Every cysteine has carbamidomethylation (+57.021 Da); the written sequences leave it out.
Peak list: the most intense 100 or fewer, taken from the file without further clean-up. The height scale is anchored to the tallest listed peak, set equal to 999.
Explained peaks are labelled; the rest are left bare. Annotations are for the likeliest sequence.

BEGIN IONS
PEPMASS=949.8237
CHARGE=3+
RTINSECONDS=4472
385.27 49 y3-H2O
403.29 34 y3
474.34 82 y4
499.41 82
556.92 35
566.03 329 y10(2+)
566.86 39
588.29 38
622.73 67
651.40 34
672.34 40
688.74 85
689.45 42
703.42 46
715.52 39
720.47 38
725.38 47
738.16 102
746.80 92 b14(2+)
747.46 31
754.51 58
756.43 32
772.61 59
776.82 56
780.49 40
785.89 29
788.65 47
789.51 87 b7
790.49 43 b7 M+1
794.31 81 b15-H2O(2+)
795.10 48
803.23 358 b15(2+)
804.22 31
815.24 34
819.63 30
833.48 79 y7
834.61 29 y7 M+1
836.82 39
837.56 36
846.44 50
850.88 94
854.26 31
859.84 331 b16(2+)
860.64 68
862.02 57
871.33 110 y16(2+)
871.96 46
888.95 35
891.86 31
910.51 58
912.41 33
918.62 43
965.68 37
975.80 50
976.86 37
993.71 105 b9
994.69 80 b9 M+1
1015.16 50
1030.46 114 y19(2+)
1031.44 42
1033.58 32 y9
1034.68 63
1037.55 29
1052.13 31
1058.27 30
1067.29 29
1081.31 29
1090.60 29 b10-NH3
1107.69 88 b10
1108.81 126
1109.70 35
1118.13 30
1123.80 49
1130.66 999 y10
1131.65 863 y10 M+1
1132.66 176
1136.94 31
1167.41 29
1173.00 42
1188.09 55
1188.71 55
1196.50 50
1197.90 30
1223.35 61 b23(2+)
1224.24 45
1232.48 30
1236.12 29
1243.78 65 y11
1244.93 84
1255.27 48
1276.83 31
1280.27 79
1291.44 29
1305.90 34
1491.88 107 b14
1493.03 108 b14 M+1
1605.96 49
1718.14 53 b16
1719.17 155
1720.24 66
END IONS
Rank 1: FLLSNLTGFNPATDLLPAEDMLALDR - 0.99
PTMs: none
Monoisotopic mass: 2846.4524 Da
Error: -1.1 ppm
Intensity explained: 55%
Cleavages seen: 10 of 25
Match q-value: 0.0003
Precursor neutral mass: 2846.449 Da

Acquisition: Proteins were digested with trypsin. Expect fragment mass errors of up to 0.5 m/z.